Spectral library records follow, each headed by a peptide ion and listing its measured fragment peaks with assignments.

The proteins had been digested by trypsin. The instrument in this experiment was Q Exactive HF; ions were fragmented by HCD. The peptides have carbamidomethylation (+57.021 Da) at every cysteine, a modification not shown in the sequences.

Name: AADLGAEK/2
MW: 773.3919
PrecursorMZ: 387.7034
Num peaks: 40
102.056 13 imm. E
115.087 100 a2
119.082 6
129.066 11 int GA
129.103 38 y1-H2O
130.087 17 y1-NH3
131.118 7
136.076 17
143.082 57 b2
147.113 31 y1
171.113 7 int LG
175.119 13
183.113 11
187.071 8 int AD
197.129 6
201.087 6 int AE
201.124 36 int DL-CO
204.134 16
213.087 7
215.139 10
228.134 9
229.118 18 int DL
230.113 8 a3
240.135 9
242.149 9 int LGA
258.109 27 b3
258.145 23 y2-H2O
273.639 7
276.156 20 y2
286.140 21 int DLG
343.234 6
347.195 8 y3
357.176 9 int ADLG
378.180 7
404.214 44 y4
416.214 18
517.298 26 y5
546.276 18
632.326 55 y6
703.363 22 y7
Confidence: high, 99%

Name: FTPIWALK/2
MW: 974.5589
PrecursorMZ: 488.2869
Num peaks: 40
102.055 21
103.076 12
104.053 15
120.081 100 imm. F
129.103 16 y1-H2O
130.087 16 y1-NH3
131.070 9
132.103 8
133.086 42
136.076 41
147.101 47
147.113 27 y1
154.086 38
159.092 16 imm. W
161.117 8
176.107 86
183.150 35 int PI-CO
186.091 10
191.129 11
196.097 15
197.129 14
211.144 14 int PI
215.139 9
221.129 83 a2
247.110 11
249.123 20 b2
255.160 10
258.123 13 int WA
260.195 11 y2
331.235 10 y3
340.167 10
364.228 28 y6++
397.223 15 int PIW
468.261 30 int PIWA
470.299 29
478.800 15
517.317 33 y4
581.346 10 int PIWAL
630.396 13 y5
727.449 45 y6
Confidence: high, 99%